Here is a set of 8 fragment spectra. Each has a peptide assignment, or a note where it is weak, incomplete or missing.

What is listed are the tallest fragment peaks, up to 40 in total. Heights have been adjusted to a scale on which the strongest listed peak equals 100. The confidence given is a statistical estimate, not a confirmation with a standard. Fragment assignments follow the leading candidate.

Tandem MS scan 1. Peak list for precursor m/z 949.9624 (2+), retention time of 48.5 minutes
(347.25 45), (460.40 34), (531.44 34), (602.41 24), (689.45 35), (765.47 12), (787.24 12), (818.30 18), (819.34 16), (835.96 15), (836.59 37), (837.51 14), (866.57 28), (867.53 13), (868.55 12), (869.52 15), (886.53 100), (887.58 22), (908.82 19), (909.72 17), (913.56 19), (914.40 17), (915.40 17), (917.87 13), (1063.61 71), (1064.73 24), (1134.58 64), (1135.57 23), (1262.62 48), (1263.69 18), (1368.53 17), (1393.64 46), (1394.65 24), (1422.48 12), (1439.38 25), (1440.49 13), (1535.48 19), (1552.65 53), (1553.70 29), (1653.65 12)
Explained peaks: y10+ (1063.61), y11+ (1134.58), b14+ (1552.65), y12+ (1262.62), y13+ (1393.64), y3+ (347.25), y8+ (836.59), y7+ (689.45), y5+ (531.44), y4+ (460.40), b14+ M+1 (1553.70), y10+ M+1 (1064.73), y6+ (602.41), y13+ M+1 (1394.65), y11+ M+1 (1135.57), y12+ M+1 (1263.69), b7-H2O+ (818.30), b12+ (1368.53), y8+ M+1 (837.51), b6+ (765.47), b15+ (1653.65)
Possible sequences:
#1 YNEVMQALNM[+15.9949]SAALTAR - 0.99
Elemental formula: C79H131N23O27S2 | Stretches of unproven order: Y1-V4, L8-N9, A16-R17

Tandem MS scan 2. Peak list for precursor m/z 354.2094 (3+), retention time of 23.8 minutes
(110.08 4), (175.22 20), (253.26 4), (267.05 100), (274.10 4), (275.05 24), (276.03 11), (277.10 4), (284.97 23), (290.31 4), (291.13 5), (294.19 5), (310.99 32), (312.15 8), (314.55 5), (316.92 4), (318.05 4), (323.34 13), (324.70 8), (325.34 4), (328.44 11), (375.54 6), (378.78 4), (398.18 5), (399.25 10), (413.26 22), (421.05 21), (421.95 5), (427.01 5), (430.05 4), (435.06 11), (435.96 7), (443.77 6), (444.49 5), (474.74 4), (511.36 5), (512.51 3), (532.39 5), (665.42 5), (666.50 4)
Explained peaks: y4-H2O++ or y4-NH3++ (267.05), y3+ (413.26), y1+ (175.22), y5-H2O++ (323.34), b7-H2O++ (435.06), b5++ (324.70), b7++ (443.77), b4+ (511.36), y2-H2O+ (294.19), b3+ (398.18), Imm-H (110.08), b2-NH3+ (253.26)
Possible sequences:
#1 LRQLHTHR - 0.99
Elemental formula: C45H77N19O11 | Stretches of unproven order: L1-Q3, T6-H7

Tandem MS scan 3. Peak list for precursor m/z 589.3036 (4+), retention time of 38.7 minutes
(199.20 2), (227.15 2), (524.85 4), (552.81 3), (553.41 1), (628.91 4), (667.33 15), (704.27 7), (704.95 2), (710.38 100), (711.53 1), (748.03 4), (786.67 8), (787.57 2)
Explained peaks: y19+++ (710.38), y18+++ (667.33), y14++ (786.67), y20+++ (748.03), y17+++ (628.91), y14+++ (524.85), y9++ (552.81), b2+ (227.15)
Possible sequences:
#1 LIEDLAKPGAELPEEDEAMKR - 0.90
Elemental formula: C101H168N26O36S | Stretches of unproven order: L5-K7, P8-L12, P13-R21

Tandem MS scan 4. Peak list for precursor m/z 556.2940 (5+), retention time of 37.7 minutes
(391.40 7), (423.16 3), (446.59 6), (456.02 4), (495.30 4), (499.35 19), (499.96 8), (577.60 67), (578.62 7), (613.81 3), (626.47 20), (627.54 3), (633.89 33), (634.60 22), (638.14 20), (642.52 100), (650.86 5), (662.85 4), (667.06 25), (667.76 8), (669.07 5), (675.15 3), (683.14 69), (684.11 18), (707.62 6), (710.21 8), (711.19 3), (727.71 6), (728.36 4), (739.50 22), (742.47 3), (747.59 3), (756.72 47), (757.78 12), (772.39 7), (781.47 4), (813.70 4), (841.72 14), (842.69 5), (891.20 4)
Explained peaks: b12++ (683.14), y11++ (577.60), b13++ (756.72), y12++ (633.89), b11++ (626.47), y9++ (499.35), b15++ (841.72), y7+ (781.47), b16++ (891.20)
Possible sequences:
#1 LVNHVSSM[+15.9949]RPNIFLGVSEGSAQYKK - 0.90
Elemental formula: C122H197N35O37S | Stretches of unproven order: L1-N11, S17-E18, G19-K25

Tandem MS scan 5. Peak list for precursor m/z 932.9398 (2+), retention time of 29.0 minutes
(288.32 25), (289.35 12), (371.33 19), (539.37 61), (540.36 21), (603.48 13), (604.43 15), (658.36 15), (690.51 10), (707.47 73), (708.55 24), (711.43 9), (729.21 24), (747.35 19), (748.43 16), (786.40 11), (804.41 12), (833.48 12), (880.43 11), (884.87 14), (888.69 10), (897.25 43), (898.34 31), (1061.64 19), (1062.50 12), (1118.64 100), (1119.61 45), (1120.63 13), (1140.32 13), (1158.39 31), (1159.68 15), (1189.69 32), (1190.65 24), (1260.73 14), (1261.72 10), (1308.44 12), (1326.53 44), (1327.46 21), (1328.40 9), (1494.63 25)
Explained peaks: y11+ (1118.64), y7+ (707.47), y5+ (539.37), y11+ M+1 (1119.61), b14+ (1326.53), y18++ (897.25), y12+ (1189.69), b12+ (1158.39), b16+ (1494.63), b8-H2O+ (729.21), y7+ M+1 (708.55), y12+ M+1 (1190.65), b14+ M+1 (1327.46), y5+ M+1 (540.36), b8+ (747.35), y3+ (371.33), y10+ (1061.64), b7-H2O+ (658.36), y13+ (1260.73), y10+ M+1 (1062.50), b9+ (804.41), b9-H2O+ (786.40), y18-H2O++ (888.69), y13+ M+1 (1261.72), y7-NH3+ (690.51)
Possible sequences:
#1 ADESSDAAGEPQPAPAPVR - 0.90
Elemental formula: C77H121N23O31 | Stretches of unproven order: D2-D6, E10-Q12, P13-A14, P15-A16, P17-R19

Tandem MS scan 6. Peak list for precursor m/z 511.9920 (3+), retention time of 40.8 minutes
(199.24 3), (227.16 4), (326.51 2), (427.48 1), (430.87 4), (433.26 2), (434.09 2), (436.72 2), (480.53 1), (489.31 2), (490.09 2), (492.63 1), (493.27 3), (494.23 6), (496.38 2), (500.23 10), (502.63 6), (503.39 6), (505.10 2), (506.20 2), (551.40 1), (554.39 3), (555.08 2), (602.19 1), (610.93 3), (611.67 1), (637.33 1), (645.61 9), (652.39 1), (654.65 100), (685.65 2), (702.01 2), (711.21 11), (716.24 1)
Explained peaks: y11++ (654.65), y12++ (711.21), y11-H2O++ (645.61), b2+ (227.16), y9++ (554.39), y10++ (610.93), a2+ (199.24), y11+++ (436.72), y8++ (505.10)
Possible sequences:
#1 LLSLVEKVTYLKK - 0.99
Elemental formula: C73H128N16O19 | Stretches of unproven order: E6-K13

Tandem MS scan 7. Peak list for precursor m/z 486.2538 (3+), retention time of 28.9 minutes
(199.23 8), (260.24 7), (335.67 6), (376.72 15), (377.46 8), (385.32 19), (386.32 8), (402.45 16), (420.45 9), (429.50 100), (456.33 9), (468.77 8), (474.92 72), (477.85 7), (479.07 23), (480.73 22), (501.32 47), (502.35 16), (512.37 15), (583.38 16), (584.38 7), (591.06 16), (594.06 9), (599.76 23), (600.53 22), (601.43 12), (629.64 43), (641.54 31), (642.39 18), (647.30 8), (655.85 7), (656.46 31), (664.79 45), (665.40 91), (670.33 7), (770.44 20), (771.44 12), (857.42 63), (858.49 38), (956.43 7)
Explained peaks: y7++ (429.50), y7+ (857.42), b5+ (501.32), y12++ (664.79), y11++ (629.64), y7+ M+1 (858.49), y5+ (641.54), y8++ (479.07), b11++ (599.76), precursor-H2O+++ (480.73), y6+ (770.44), b4-NH3+ (385.32), b5+ M+1 (502.35), b4+ (402.45), y6-H2O++ (376.72), y4+ (512.37), y6+ M+1 (771.44), y10++ (594.06), y3++ (199.23), y8+ (956.43), y2+ (260.24), b7-NH3+ (670.33)
Possible sequences:
#1 KAAMVVSEEDHLK - 0.99
Elemental formula: C62H105N17O21S | Stretches of unproven order: L12-K13

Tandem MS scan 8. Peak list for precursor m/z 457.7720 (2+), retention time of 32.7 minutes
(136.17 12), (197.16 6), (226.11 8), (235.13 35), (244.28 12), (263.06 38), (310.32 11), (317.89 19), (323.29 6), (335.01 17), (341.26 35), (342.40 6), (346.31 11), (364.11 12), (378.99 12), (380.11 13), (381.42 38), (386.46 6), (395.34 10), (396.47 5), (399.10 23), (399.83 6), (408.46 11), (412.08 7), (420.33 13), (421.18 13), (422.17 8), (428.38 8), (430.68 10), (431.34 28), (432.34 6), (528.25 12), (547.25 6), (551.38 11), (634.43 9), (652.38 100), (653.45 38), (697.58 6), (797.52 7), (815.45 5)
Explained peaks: -
Possible sequences: unidentified

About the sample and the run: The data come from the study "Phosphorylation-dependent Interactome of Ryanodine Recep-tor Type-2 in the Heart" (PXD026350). Sampled organism(s): Mus musculus. The peptides come from proteins digested with trypsin. Instrument: LTQ Orbitrap Discovery; fragmentation: CID. Low-resolution MS/MS; allow 0.5 m/z on fragment masses.